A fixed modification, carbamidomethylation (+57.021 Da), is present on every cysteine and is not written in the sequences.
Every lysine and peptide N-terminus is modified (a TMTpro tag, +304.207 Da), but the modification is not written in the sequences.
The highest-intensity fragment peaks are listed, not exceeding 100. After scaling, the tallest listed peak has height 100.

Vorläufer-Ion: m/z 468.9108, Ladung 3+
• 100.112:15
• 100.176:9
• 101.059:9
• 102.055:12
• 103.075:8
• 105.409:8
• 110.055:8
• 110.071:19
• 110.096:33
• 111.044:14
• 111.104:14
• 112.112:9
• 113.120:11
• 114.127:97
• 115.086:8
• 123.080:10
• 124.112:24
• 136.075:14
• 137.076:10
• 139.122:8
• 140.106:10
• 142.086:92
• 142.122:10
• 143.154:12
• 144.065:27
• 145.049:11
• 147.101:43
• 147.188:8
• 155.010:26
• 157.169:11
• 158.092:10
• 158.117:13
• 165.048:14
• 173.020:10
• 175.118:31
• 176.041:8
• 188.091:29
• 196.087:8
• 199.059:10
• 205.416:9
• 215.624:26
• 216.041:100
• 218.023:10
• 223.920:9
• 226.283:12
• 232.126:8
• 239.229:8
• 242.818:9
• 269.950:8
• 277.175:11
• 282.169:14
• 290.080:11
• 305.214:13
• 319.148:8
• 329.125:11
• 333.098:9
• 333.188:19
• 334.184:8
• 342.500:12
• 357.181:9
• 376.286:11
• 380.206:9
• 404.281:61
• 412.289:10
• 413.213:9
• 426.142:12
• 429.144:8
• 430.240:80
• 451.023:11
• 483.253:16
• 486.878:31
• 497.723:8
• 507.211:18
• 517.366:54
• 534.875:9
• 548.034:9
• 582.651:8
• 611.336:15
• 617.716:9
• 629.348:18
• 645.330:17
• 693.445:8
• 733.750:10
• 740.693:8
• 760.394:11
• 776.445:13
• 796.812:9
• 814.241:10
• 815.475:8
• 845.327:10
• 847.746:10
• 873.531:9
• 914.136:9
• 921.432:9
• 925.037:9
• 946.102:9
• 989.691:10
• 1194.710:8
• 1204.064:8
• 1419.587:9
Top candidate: VIY[Phospho]SQPSAR (prob. 99%)
Modifications: phosphorylation on Y3; Elemental formula: C53[13C]7H99N14[15N]2O20P; Monoisotopic mass: 1403.7135 Da; Precursor error: -2.1 ppm; Cleavages seen: 6 of 8; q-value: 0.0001; Protein: Junctional adhesion molecule A (F11R, Q9Y624); Location: 278-286; Precursor neutral mass: 1403.711 Da
Peak identities:
136.075: immonium Y
158.092: y1-NH3
175.118: y1
215.624: y4++
216.041: immonium Y(ph)
305.214: intact tag
333.188: y3
376.286: a1
404.281: b1
413.213: y4-NH3
430.240: y4
517.366: b2
645.330: y6
760.394: b3

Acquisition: Source organism: Homo sapiens. Urea lysis, reduction/alkylation, trypsin digestion, C18 desalting, TMTpro labelling and pooling, anti-phosphotyrosine (4G10, PT-66) immunoprecipitation plus Fe-NTA enrichment; 140-min C18 nanoLC gradient, DDA on Orbitrap Exploris 480. Sample conditions: material: cultured cancer cells; medium: RPMI-1640 with 10% FBS; extract: phosphotyrosine peptide immunoprecipitation then Fe-NTA enrichment. For digestion, trypsin was used. Mass spectrometer: Orbitrap Exploris 480. Fragmentation method: HCD.